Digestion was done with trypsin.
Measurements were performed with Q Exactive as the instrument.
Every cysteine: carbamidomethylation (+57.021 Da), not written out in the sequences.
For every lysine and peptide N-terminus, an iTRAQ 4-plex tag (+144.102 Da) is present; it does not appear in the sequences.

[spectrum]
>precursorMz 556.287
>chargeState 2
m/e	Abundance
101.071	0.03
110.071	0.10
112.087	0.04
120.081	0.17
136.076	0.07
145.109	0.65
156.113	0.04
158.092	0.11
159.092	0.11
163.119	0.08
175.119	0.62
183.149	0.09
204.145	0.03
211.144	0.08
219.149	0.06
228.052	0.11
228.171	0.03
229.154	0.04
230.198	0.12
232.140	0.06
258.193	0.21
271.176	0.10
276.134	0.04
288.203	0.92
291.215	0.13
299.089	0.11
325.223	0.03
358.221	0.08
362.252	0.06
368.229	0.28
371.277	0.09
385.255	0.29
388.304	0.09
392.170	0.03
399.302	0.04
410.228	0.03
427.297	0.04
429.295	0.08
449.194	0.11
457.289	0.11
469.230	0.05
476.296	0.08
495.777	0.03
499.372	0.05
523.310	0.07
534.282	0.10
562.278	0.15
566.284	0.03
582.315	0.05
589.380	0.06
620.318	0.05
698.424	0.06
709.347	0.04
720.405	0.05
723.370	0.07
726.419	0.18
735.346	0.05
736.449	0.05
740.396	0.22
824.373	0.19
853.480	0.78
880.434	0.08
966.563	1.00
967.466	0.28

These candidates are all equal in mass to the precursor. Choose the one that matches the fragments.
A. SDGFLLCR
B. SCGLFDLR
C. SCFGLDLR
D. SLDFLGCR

B
Tally of matched b and y ions: 3 for A, 10 for B, 8 for C and 5 for D.

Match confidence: almost certain, 99%
What each peak is:
175.119 → y1
288.203 → y2
720.405 → y6
880.434 → y7
232.140 → b1
392.170 → b2
449.194 → b3
562.278 → b4
709.347 → b5
824.373 → b6
158.092 → y1-NH3
271.176 → y2-NH3
204.145 → a1
534.282 → a4
112.087 → immonium R-NH3
120.081 → immonium F
145.109 → whole tag